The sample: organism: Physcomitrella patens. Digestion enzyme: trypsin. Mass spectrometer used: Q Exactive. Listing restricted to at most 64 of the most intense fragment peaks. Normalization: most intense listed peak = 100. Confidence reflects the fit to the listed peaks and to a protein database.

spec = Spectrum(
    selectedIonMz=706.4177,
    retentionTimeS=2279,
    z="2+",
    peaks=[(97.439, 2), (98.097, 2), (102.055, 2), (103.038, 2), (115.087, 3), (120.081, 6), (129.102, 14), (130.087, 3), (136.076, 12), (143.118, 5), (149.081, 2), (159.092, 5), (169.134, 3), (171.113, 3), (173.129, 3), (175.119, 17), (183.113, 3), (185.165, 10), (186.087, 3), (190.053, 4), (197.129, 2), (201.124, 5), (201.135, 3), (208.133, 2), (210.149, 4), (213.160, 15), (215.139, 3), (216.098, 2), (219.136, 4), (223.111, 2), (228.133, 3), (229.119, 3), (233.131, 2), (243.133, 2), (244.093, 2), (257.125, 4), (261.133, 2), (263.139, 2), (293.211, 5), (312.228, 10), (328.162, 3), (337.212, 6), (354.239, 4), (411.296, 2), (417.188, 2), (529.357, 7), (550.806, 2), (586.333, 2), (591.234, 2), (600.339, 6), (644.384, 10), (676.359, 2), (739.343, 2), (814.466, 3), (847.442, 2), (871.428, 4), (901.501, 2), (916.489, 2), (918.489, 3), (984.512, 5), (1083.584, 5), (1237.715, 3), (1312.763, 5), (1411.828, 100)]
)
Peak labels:
- 102.055: immonium E
- 175.119: y1
- 185.165: a2
- 213.160: b2
- 312.228: b3
- 411.296: b4
- 529.357: y4
- 550.806: y9^2
- 600.339: y10^2
- 644.384: y5
- 871.428: y7-NH3
- 984.512: y8-NH3
- 1083.584: y9-NH3
- 1237.715: b11
- 1312.763: y11
- 1411.828: precursor
Sequence: VLVVLEDDRVVR (prob. 0.99)
PTMs: none; Formula: C62H110N18O19; Precursor error: +1.0 ppm; Protein: AAA+ ATPase domain-containing protein (LOC112294509, A0A2K1J4S3); Neutral mass: 1410.821 Da